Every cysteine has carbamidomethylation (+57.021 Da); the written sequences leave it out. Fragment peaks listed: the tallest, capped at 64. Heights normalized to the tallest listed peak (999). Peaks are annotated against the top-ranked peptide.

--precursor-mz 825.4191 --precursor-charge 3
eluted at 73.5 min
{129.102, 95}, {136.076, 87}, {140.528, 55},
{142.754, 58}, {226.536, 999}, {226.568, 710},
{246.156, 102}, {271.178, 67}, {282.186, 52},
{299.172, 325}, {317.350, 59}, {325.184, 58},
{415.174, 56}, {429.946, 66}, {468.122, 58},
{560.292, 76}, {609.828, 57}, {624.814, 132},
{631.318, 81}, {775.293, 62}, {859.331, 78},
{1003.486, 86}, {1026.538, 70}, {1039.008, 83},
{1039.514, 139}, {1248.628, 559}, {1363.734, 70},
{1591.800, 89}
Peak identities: y10 at 1248.628; b3 at 299.172; y18++ isotope at 1039.514; y10++ at 624.814; y2 at 246.156; y13 at 1591.800; Imm-Y at 136.076; y17++ at 1003.486; y18++ at 1039.008; a3 at 271.178
Leading candidate: IGQVAADDITELPQEYKDLEAR (90%)
Monoisotopic mass: 2473.2336 Da; Error: +0.7 ppm; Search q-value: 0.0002; Order taken from the database: I1-Q3, A6-I9, T10-L12, P13-E20, A21-R22

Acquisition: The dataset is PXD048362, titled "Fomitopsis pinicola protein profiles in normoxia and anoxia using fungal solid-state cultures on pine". The sample originates from Fomitopsis pinicola. Shotgun proteomics compared the brown-rot fungus Fomitopsis pinicola grown in solid-state culture on pine wood under normoxia (air) and anoxia (nitrogen). The aim was to characterise the molecular changes, including wood-degrading enzymes, induced by each atmosphere. Enzymatic digestion was performed using trypsin. Note that the instrument was Orbitrap Exploris 480.